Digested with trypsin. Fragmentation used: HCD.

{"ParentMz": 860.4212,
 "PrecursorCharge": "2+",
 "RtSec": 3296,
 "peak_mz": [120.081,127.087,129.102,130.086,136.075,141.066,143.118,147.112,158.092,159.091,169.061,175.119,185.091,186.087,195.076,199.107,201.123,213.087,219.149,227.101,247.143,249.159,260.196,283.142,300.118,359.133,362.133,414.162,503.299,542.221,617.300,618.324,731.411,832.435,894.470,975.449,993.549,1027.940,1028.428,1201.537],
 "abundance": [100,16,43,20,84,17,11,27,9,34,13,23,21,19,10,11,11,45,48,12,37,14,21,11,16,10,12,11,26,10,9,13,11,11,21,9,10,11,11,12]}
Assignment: ANPDSNQVYLDGWLK (prob. 99%)
Modifications: none
Monoisotopic mass: 1718.8264 Da
Explained intensity: 48%
Neutral mass: 1718.828 Da
Marked peaks: y1-H2O at 129.102, y1-NH3 at 130.086, imm Y at 136.075, y1 at 147.112, a2 at 158.092, imm W at 159.091, b2-NH3 at 169.061, b2 at 186.087, y2 at 260.196, b3 at 283.142, int PDS at 300.118, int DGW at 359.133, int NPDS at 414.162, y4 at 503.299, int PDSNQ at 542.221, y5 at 618.324, y6 at 731.411, y7 at 894.470, y8 at 993.549